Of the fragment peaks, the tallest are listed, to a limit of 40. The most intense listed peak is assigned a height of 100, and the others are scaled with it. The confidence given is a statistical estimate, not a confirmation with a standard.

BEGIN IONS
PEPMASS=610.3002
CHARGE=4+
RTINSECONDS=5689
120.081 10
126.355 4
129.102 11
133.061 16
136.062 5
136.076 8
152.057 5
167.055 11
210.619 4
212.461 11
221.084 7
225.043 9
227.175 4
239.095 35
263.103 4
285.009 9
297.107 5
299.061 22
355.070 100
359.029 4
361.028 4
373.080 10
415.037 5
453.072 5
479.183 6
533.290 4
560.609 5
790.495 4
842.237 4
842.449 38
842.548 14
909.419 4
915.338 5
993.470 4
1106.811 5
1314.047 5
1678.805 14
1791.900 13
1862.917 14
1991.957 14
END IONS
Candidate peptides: {"KLQHELEEAEERADIAESQVN": "high, 90%"}
Calculated mass: 2437.1721 Da; Precursor error: -0.2 ppm; Matched intensity: 15%; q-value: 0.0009; Precursor neutral mass: 2437.172 Da; Order not shown by the fragments: K1-D14, S18-V20
Explained peaks: 133.061 (y_1), 1678.805 (b_14), 1791.900 (b_15), 1862.917 (b_16), 1991.957 (b_17)

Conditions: The specimen is from Homo sapiens. Experimental condition: material: wound fluid; method: Q Exactive HF-X, label free, data-dependent acquisition. No digest: the peptides were measured without adding a protease.